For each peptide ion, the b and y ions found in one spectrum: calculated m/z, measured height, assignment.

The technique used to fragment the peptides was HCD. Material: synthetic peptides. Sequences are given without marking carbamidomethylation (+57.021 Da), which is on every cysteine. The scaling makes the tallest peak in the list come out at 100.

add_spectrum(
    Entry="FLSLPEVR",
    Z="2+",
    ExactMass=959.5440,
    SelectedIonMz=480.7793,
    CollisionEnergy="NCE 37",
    mz=np.array([813.483, 700.399, 613.367, 500.283, 403.230, 348.192, 307.187, 274.187, 261.160, 250.645, 175.119]),
    intensity=np.array([10, 100, 10, 51, 2, 7, 1, 44, 18, 6, 19]),
    ion=["y7+", "y6+", "y5+", "y4+", "y3+", "b3+", "y5++", "y2+", "b2+", "y4++", "y1+"]
)

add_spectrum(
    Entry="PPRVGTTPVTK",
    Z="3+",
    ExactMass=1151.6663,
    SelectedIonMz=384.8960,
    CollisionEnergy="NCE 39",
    mz=np.array([709.399, 608.352, 528.314, 507.304, 444.282, 403.730, 355.203, 351.214, 347.229, 304.679, 254.156, 248.160, 222.644, 195.113, 147.113]),
    intensity=np.array([30, 10, 29, 10, 20, 9, 59, 5, 7, 8, 21, 100, 10, 9, 80]),
    ion=["b7+", "b6+", "y10++", "b5+", "y4+", "b8++", "b7++", "b3+", "y3+", "b6++", "b5++", "y2+", "y4++", "b2+", "y1+"]
)

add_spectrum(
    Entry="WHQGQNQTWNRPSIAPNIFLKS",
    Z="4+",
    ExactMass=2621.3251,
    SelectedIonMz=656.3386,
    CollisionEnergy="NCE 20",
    mz=np.array([1065.025, 1008.483, 993.531, 980.433, 936.510, 902.935, 889.514, 879.386, 872.481, 867.416, 821.957, 818.477, 810.874, 767.070, 759.375, 751.327, 728.917, 721.424, 718.832, 710.352, 705.376, 672.658, 671.896, 662.690, 637.284, 624.676, 607.381, 602.292, 583.760, 581.990, 578.613, 548.307, 540.919, 509.226, 494.297, 490.720, 452.204, 445.261, 440.196, 409.742, 376.167, 347.229, 324.146, 319.146, 304.194, 234.145, 106.050]),
    intensity=np.array([5, 10, 4, 2, 7, 58, 5, 4, 77, 31, 72, 51, 13, 3, 3, 8, 23, 5, 2, 4, 4, 2, 3, 5, 16, 3, 6, 13, 5, 4, 8, 4, 7, 2, 17, 31, 3, 15, 32, 100, 11, 5, 10, 2, 2, 9, 1]),
    ion=["b18++", "b17++", "y17++", "b8+", "y16++", "b15++", "y8+", "b7+", "y15++", "b14++", "y14++", "y7+", "b13++", "y20+++", "b19+++", "b6+", "y13++", "y6+", "b11++", "b18+++", "y18+++", "b17+++", "y12++", "y17+++", "b5+", "y16+++", "y5+", "b15+++", "b9++", "y15+++", "b14+++", "y14+++", "b13+++", "b4+", "y4+", "b8++", "b3+", "y8++", "b7++", "y7++", "b6++", "y3+", "b2+", "b5++", "y5++", "y2+", "y1+"]
)

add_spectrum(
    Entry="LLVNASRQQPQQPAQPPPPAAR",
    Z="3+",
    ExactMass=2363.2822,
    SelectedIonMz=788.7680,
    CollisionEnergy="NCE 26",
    mz=np.array([1659.893, 1531.834, 1363.744, 1354.723, 1257.670, 1235.686, 1129.611, 1069.564, 1020.030, 1010.574, 1001.553, 963.009, 927.503, 927.490, 904.500, 883.974, 882.516, 878.976, 833.463, 830.450, 766.421, 754.457, 730.902, 705.404, 682.376, 677.865, 618.346, 608.352, 565.309, 554.317, 511.299, 505.791, 501.280, 440.287, 417.235, 414.246, 353.206, 326.244, 304.679, 256.153, 227.175, 175.119]),
    intensity=np.array([7, 3, 26, 1, 1, 11, 4, 10, 11, 48, 47, 4, 6, 6, 5, 2, 5, 1, 11, 8, 4, 3, 2, 100, 19, 15, 7, 13, 3, 2, 3, 4, 15, 1, 1, 2, 28, 2, 5, 1, 12, 1]),
    ion=["b15+", "b14+", "b12+", "y13+", "y12+", "b11+", "y11+", "y20++", "y19++", "b9+", "y10+", "y18++", "b17++", "y17++", "y9+", "y16++", "b8+", "b16++", "y8+", "b15++", "b14++", "b7+", "b13++", "y7+", "b12++", "y13++", "b11++", "y6+", "y11++", "b10++", "y5+", "b9++", "y10++", "b4+", "y8++", "y4+", "y7++", "b3+", "y6++", "y5++", "b2+", "y1+"]
)